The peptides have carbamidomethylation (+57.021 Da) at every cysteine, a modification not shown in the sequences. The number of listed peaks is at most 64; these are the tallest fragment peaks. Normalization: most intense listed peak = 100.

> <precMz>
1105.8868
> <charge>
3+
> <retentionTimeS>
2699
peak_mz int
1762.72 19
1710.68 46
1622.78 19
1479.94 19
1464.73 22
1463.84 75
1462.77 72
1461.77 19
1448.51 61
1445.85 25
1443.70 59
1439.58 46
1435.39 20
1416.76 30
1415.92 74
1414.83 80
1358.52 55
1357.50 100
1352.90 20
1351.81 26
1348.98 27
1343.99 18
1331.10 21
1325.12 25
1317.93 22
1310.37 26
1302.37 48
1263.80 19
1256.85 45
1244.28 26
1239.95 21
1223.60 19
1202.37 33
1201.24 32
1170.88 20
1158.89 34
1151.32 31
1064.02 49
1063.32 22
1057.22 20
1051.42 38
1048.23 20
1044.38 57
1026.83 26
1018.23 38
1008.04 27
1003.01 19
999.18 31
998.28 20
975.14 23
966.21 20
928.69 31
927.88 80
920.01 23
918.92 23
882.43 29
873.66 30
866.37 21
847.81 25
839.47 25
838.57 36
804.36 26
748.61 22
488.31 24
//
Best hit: KGHVLFRPTVSQ(+0.98)QQSCPTCSTSLLNGHFK - low, 40%; else KGHVLFRPTVSQQ(+0.98)QSCPTCSTSLLNGHFK - very low, 25%; else KGHVLFRPTVSQQQSCPTCSTSLLN(+0.98)GHFK - very low, 10%; else another sequence or form - very low, 25%
Same sequence; the site is what is uncertain.
Neutral mass: 3314.639 Da
Identified fragments for the leading candidate:
488.31 y4
804.36 b14++
838.57 b7
847.81 b15++
918.92 y16++ or b16-H2O++
927.88 b16++ or y24+++
1018.23 b18-H2O++
1026.83 b18++
1044.38 y27+++
1063.32 y28+++
1201.24 b21++
1239.95 y22++
1263.80 y11
1317.93 y23++
1351.81 b12
1352.90 b12 isotope
1357.50 b24++
1414.83 b25++
1443.70 b26++
1461.77 y13
1462.77 b13-NH3
1463.84 b13-NH3 isotope
1479.94 b13

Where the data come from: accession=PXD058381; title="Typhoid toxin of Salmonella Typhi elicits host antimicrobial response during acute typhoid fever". Sample source (organism): Homo sapiens. The sample: material: blood plasma, immunodepleted of 14 abundant proteins. Digested with trypsin. Spectra were recorded on LTQ Orbitrap Elite using CID fragmentation. Fragment masses are of low resolution, good to about 0.5 m/z.